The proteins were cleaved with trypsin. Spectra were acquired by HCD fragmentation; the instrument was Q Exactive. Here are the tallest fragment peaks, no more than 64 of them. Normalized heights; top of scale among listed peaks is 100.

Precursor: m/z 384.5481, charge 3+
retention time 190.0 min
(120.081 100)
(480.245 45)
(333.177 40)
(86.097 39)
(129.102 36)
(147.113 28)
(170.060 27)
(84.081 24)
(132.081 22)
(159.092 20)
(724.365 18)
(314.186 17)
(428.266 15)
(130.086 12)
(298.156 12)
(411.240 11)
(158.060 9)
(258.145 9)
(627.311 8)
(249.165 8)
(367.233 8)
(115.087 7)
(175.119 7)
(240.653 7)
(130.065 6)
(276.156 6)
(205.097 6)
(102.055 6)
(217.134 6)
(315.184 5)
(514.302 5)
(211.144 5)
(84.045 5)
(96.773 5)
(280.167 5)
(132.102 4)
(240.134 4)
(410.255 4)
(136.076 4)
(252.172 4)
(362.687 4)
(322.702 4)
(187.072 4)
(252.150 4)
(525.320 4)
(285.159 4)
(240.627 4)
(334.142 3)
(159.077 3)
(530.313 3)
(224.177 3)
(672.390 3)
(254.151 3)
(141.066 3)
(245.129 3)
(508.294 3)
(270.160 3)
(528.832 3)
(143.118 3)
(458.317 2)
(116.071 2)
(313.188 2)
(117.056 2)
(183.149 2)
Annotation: {"147.113": "y1", "276.156": "y2", "333.177": "y3", "480.245": "y4", "240.627": "y4²⁺", "627.311": "y5", "724.365": "y6", "362.687": "y6²⁺", "315.184": "b2", "428.266": "b3", "525.320": "b4", "672.390": "b5", "129.102": "y1-H2O", "130.086": "y1-NH3", "258.145": "y2-H2O", "298.156": "b2-NH3", "410.255": "b3-H2O", "411.240": "b3-NH3", "508.294": "b4-NH3", "159.077": "int GE-CO", "183.149": "int LP-CO", "187.072": "int GE", "205.097": "int FG", "211.144": "int LP", "217.134": "int PF-CO", "245.129": "int PF", "334.142": "int FGE", "84.045": "imm(E-H2O)", "84.081": "imm(K-NH3)", "86.097": "imm(L/I)", "102.055": "imm(E)", "120.081": "imm(F)", "159.092": "imm(W)"}
Possible identities: {"WKLPFFGEK": "near certain"}
Mods: none
Chemical formula: C59H82N12O12
Monoisotopic mass: 1150.6175 Da
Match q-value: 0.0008
Specificity: one end was not made by the enzyme
Order not shown by the fragments: W1-K2